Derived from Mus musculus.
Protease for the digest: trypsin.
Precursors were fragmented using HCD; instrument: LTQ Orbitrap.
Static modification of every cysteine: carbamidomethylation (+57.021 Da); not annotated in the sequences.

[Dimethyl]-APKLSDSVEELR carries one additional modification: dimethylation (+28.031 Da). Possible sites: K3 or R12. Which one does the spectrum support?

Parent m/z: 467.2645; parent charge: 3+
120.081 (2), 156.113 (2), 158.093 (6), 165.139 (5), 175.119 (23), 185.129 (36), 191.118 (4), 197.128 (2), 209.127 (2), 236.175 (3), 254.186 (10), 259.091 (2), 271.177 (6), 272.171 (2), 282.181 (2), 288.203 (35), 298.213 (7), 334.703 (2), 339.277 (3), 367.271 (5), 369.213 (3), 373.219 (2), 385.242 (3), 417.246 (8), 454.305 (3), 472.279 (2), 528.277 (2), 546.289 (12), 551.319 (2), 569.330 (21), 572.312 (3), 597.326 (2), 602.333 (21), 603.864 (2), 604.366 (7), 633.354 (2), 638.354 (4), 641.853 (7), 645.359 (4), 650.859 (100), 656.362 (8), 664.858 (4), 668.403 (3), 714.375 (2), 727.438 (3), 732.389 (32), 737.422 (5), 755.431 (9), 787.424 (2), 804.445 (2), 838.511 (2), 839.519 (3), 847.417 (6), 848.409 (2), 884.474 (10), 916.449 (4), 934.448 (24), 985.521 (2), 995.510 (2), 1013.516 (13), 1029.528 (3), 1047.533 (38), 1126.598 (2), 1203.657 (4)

The modified residue is K3: [Dimethyl]-APK[Dimethyl]LSDSVEELR. Looking at y2 at 288.203, y6 at 732.389 and y9 at 1047.533, the match is with K3, not with R12.

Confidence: 90%
Interpreted peaks: y1-17 (158.093); y1 (175.119); b2 (197.128); y3^2 (209.127); internal-PK[Dimethyl] (254.186); internal-EE (259.091); y2-17 (271.177); y2 (288.203); b6^2 (334.703); internal-PK[Dimethyl]L (367.271); b7-18^2 (369.213); y3 (417.246); internal-PK[Dimethyl]LS (454.305); internal-K[Dimethyl]LSD (472.279); y4-18 (528.277); y4 (546.289); internal-PK[Dimethyl]LSD (569.330); y10^2 (602.333); y11-18^2 (641.853); y5 (645.359); y11^2 (650.859); internal-PK[Dimethyl]LSDS (656.362); b6 (668.403); y6-18 (714.375); a7 (727.438); y6 (732.389); b7-18 (737.422); b7 (755.431); y7 (847.417); y8 (934.448); y9-18 (1029.528); y9 (1047.533); y10 (1203.657)